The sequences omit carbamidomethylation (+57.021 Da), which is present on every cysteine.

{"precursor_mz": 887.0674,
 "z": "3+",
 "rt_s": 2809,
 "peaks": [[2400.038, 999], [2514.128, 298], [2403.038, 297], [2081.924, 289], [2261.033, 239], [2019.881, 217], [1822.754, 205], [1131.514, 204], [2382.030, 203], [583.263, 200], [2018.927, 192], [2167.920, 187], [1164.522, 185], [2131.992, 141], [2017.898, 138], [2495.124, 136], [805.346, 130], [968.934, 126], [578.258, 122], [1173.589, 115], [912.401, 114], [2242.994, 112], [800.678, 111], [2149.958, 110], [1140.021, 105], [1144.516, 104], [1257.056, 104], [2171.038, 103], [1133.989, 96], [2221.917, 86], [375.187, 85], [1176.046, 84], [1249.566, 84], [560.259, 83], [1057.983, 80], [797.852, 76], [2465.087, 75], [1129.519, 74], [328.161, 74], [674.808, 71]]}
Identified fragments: 375.187 (y3 +DIQ), 2081.924 (y19), 578.258 (b5), 1164.522 (b10), 2400.038 (b22), 1257.056 (b23 2+ +I), 2261.033 (y21-NH3), 560.259 (b5-H2O), 2167.920 (b20-H2O), 1133.989 (b21-H2O 2+), 2382.030 (b22-H2O), 2495.124 (b23-H2O), 328.161 (internal NNV)
Top candidate: YSMPVPMMNIINGGEHADNNVDIQ
Estimated confidence: low, 60%
Could also be: none in contention
Observed mass: 2658.180 Da

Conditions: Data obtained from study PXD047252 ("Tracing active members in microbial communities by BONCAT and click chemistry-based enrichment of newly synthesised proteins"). Species listed for the study: Saccharomyces cerevisiae and Escherichia coli str. K-12 substr. W3110. Sample details: extract: newly synthesised protein eluate (amino acid-blocked streptavidin beads). The digesting enzyme was trypsin. For these measurements the instrument was Bruker Daltonics timsTOF series.